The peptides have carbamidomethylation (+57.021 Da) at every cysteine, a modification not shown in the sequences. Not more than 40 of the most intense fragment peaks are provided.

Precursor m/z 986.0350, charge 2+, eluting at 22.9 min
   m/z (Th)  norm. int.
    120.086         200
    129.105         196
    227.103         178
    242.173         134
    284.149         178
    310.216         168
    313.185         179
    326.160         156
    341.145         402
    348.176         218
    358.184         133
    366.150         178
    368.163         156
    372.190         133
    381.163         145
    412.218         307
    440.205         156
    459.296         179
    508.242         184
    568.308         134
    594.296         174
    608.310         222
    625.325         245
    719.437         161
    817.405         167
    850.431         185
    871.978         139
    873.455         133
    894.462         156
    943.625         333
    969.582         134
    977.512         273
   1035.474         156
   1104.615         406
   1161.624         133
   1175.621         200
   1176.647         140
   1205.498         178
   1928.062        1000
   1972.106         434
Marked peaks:
459.296	y4
719.437	y6
412.218	b4
625.325	b6
508.242	b5-H2O
608.310	b6-NH3
977.512	p-NH3^2
Best hit: GKPENVKAGQNEFLQLAK
Conf.: about even, 60%
Alternative assignments: another sequence or form (about even, 40%)

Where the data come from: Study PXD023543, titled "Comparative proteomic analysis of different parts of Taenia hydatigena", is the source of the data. The sample material stems from Taenia hydatigena. Enzyme: trypsin. Data acquired on TripleTOF 5600.